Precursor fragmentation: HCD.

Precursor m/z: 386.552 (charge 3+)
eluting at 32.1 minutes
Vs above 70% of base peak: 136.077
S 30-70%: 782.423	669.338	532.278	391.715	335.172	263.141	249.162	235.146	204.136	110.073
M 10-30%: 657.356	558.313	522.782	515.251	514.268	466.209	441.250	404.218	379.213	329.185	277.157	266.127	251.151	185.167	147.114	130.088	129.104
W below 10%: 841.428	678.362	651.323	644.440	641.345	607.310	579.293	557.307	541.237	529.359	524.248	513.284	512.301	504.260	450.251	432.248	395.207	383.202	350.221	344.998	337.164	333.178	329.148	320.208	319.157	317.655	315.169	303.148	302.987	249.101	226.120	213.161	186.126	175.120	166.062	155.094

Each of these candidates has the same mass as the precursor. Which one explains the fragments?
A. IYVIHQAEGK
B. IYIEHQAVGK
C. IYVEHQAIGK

Choose A, IYVIHQAEGK.

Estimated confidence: 0.99
Labelled peaks: Imm-H at 110.07; y1-18 at 129.10; y1-17 at 130.09; Imm-Y at 136.08; y1 at 147.11; int VI-28 at 185.17; y2-18 at 186.13; y2 at 204.14; int VI at 213.16; int YV-28 at 235.15; a2 at 249.16; int IH at 251.15; int YV at 263.14; int HQ at 266.13; b2 at 277.16; y3-18 at 315.17; int QAE at 329.15; y3 at 333.18; y6^2+ at 335.17; int HQA at 337.16; int VIH at 350.22; int IHQ at 379.21; y7-17^2+ at 383.20; y7^2+ at 391.72; y4 at 404.22; y8-18^2+ at 432.25; y8^2+ at 441.25; int IHQA at 450.25; int HQAE at 466.21; int YVIH at 513.28; y5-18 at 514.27; y5-17 at 515.25; y9^2+ at 522.78; y5 at 532.28; y6-18 at 651.32; y6 at 669.34; y7 at 782.42